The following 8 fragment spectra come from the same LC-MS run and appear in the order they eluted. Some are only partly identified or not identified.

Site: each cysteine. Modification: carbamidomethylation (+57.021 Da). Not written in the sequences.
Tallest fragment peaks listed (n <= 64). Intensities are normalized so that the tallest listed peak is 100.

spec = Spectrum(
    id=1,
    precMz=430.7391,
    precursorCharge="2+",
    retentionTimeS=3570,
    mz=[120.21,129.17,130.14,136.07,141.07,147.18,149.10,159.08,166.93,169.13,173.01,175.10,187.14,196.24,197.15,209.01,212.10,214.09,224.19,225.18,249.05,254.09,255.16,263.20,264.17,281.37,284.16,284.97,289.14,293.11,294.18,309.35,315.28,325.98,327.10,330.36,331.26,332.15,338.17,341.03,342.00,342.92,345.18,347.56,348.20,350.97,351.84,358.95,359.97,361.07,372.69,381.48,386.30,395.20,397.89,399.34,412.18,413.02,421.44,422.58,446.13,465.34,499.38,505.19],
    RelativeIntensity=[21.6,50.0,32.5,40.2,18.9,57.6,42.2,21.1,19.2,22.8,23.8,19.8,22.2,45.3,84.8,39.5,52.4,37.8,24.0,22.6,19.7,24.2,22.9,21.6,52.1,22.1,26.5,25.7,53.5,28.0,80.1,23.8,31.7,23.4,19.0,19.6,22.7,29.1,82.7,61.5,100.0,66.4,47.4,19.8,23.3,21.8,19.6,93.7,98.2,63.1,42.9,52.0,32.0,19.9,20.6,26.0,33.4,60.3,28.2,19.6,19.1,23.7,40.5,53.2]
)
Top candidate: QLNPNFK [long shot, 35%]
Assigned peaks: immonium F 120.21 | y1 147.18 | a2 214.09 | b2-H2O 224.19 | y2 294.18 | y4 505.19

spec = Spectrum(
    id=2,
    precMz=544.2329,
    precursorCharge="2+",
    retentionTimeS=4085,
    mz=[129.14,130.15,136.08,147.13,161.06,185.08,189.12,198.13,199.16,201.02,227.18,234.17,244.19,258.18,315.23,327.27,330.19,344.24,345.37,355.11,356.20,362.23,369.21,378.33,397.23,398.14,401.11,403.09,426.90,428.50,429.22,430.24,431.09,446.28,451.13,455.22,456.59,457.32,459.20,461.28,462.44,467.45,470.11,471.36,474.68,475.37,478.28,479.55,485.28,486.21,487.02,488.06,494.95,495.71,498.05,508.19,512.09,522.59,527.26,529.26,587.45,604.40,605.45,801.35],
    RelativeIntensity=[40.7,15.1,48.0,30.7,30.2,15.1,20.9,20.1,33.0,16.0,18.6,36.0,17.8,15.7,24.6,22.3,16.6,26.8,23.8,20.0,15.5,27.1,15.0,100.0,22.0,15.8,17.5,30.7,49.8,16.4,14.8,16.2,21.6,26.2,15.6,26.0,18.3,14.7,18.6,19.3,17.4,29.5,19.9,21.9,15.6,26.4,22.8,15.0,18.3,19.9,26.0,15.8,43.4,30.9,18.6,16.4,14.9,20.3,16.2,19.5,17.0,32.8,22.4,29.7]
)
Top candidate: GMS[Phospho]QEIQSK [near certain, 98%]
Modified residues: phosphorylation on S3
Elemental formula: C40H71N12O19PS
Calculated monoisotopic mass: 1086.4417 Da
Residues whose order the peaks leave open: G1-M2, S3-Q4
Assigned peaks: y1-H2O 129.14 | y1 147.13 | a2 161.06 | b2 189.12 | y2 234.17 | b3-H3PO4 258.18 | y3-H2O 344.24 | y3 362.23 | y4-H2O 457.32 | y4 475.37 | precursor-H3PO4(2+) 494.95 | y5 604.40 | y7-H3PO4 801.35

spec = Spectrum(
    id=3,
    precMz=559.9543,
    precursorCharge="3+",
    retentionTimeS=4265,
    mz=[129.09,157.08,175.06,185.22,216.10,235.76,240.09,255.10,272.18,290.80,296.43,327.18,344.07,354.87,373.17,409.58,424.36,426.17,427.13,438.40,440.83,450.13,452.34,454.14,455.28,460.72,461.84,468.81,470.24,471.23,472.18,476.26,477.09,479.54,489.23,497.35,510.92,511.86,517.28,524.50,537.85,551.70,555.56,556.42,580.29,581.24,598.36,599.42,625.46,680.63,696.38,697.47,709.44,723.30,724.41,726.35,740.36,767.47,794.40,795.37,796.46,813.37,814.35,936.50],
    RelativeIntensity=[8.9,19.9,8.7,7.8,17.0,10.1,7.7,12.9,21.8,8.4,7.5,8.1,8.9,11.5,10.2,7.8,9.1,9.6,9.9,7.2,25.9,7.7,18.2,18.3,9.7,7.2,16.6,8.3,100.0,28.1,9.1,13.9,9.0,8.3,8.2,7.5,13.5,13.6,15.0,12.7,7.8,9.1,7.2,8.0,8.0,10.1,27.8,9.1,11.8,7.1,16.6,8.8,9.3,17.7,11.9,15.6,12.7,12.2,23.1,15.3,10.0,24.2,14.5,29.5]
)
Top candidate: KLS[Phospho]ISNAASQQPTPR [toss-up, 60%] or KLSIS[Phospho]NAASQQPTPR [long shot, 35%]
Localization is not certain.
Assigned peaks, taking the likeliest candidate: y1-H2O 157.08 | y1 175.06 | y4(2+) 235.76 | y2-NH3 255.10 | y2 272.18 | y3 373.17 | b8-H2O(2+) or b4-H3PO4 424.36 | y4 470.24 | y4+i 471.23 | y5-H2O 580.29 | y5-NH3 or a5 581.24 | y5 598.36 | y5+i 599.42 | b7-H3PO4 696.38 | b7-H3PO4+i 697.47 | b6 723.30 | y6 726.35 | b7 794.40 | b7+i 795.37 | y7 813.37 | y7+i 814.35

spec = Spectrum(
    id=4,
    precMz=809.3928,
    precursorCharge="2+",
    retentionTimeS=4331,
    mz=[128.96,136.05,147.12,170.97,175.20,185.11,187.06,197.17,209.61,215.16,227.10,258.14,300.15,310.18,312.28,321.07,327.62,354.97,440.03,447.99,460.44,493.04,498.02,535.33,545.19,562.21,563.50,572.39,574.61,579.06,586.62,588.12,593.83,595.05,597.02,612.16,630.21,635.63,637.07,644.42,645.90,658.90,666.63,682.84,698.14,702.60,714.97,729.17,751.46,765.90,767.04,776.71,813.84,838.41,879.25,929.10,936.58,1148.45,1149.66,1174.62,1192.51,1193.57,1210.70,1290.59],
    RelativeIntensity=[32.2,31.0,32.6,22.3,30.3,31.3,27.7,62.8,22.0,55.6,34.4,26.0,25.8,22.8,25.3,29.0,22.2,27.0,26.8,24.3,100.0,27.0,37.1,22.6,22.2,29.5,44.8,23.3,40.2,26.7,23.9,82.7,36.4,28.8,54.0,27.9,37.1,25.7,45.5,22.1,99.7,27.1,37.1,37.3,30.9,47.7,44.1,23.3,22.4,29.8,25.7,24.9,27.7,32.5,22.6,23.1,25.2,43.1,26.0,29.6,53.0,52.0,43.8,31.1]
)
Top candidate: LTIPEQAHTS[Phospho]PTSR [very likely, 85%] or LTIPEQAHT[Phospho]SPTSR [long shot, 10%]
Localization is not certain.
Modified residues: phosphorylation on S10
Elemental formula: C65H109N20O26P
Calculated monoisotopic mass: 1616.7560 Da
Residues whose order the peaks leave open: L1-T2, E5-Q6, A7-S10, P11-S13
Assigned peaks, taking the likeliest candidate: y1 175.20 | a2 187.06 | b2-H2O 197.17 | b2 215.16 | a3 300.15 | b3-H2O 310.18 | y4 460.44 | b12-H3PO4(2+) 630.21 | y11(2+) 645.90 | y12(2+) 702.60 | y8-H3PO4 838.41 | y8 936.58 | y10 1193.57 | y11 1290.59

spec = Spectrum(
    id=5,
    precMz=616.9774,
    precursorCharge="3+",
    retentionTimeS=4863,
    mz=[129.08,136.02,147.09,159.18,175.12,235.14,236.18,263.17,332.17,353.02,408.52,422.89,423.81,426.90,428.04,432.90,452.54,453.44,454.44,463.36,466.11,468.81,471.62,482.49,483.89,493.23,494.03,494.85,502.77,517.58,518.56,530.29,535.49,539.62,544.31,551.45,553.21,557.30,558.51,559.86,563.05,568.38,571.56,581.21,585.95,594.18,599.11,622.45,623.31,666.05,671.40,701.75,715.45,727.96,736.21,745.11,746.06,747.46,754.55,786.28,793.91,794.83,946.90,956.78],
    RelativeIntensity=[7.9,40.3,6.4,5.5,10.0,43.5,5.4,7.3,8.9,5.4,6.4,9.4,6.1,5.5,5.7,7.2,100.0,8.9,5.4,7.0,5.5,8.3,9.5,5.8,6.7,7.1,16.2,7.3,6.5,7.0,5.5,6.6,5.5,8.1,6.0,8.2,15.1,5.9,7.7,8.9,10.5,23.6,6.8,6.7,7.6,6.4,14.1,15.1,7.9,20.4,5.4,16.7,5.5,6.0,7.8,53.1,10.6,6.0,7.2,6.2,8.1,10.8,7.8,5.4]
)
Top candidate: YVSASGSIT[Phospho]PPRPPPSR [very likely, 90%] or YVSASGS[Phospho]ITPPRPPPSR [long shot, 10%]
Localization is not certain.
Modified residues: phosphorylation on T9
Elemental formula: C78H126N23O27P
Calculated monoisotopic mass: 1847.8931 Da
Residues whose order the peaks leave open: S3-S5, G6-T9, P10-R12, P13-S16
Assigned peaks, taking the likeliest candidate: immonium Y 136.02 | y1 175.12 | a2 235.14 | b2 263.17 | b3-H2O 332.17 | y8(2+) 452.54 | y9-H3PO4(2+) 494.03 | y5 553.21 | y16(3+) 563.05 | y12-H3PO4(2+) 622.45 | y13-H3PO4(2+) 666.05 | y12(2+) 671.40 | y14-H3PO4(2+) 701.75 | y15(2+) 793.91 | b15(2+) or y16-H3PO4(2+) 794.83

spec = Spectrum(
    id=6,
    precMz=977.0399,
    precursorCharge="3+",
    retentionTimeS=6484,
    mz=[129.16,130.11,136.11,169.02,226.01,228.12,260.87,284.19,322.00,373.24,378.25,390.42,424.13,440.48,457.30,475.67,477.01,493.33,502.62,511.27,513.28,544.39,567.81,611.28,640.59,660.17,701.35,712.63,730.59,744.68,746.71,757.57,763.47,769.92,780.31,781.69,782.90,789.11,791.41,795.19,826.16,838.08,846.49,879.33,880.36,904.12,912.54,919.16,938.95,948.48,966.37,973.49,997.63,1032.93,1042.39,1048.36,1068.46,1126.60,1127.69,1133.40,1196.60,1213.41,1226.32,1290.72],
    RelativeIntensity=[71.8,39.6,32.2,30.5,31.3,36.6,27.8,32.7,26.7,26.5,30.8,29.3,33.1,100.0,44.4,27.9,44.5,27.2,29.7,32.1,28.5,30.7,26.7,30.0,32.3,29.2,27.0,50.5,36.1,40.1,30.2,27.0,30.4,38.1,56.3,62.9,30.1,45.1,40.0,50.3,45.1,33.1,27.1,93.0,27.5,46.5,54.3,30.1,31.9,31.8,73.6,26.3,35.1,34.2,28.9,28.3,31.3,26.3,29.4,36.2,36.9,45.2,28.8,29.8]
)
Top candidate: RMDDFDVSCSMDDVES[Phospho]VSS[Phospho]NSMKK [long shot, 20%] or RMDDFDVSCSMDDVESVS[Phospho]S[Phospho]NSMKK [long shot, 15%] or RMDDFDVSCSMDDVES[Phospho]VS[Phospho]SNSMKK [long shot, 10%] or RMDDFDVSCSMDDVES[Phospho]VSSNS[Phospho]MKK [long shot, 10%]
Localization is not certain.
Assigned peaks, taking the likeliest candidate: a1 or y1-H2O 129.16 | b7(2+) 440.48 | y4 493.33 | b12(2+) 730.59 | b6 780.31 | b7 879.33 | b7+i 880.36 | b8 966.37 | y16-H2O(2+) 973.49 | b9 1126.60 | y9 1127.69 | y19(2+) 1133.40 | b10 or b21-H3PO4(2+) 1213.41

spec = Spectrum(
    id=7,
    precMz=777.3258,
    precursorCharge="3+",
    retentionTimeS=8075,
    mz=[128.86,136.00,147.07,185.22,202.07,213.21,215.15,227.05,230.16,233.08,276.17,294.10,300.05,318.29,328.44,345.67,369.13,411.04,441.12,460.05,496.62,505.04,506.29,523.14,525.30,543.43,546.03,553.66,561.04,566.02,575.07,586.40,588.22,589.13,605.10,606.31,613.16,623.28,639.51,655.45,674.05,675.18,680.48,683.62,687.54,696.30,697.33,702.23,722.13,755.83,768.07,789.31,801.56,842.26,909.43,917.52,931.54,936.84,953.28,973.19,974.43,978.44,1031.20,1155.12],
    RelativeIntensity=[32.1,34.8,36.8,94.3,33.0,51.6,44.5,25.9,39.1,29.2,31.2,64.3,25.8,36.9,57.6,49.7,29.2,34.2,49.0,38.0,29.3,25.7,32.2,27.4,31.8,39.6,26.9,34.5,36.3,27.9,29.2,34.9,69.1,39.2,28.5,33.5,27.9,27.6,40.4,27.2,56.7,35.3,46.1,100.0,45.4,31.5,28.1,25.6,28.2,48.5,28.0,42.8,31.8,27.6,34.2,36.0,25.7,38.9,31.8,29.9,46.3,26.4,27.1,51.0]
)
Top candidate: none found

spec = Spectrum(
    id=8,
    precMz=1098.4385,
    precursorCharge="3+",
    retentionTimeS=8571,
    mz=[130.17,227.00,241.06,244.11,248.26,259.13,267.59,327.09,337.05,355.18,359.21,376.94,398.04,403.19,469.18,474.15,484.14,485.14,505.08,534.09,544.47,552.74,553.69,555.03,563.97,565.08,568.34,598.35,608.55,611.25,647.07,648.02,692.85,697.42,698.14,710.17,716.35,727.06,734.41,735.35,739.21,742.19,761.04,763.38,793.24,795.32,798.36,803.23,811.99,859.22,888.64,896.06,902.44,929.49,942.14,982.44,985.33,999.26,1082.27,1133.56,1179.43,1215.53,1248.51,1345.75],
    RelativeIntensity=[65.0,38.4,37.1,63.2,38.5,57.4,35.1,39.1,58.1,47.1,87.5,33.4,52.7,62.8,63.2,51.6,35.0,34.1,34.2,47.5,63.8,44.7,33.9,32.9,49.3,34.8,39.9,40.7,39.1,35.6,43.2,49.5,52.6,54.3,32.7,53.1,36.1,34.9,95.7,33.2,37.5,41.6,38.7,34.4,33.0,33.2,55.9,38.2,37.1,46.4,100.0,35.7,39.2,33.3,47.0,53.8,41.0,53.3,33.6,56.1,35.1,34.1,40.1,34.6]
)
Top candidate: no peptide assigned

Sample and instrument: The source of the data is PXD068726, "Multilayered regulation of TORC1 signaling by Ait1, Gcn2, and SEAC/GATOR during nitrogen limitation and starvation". Organism(s): Saccharomyces cerevisiae. For digestion, trypsin was used. Acquisition instrument: Orbitrap Fusion Lumos. The fragment scans are low resolution (about ±0.5 m/z).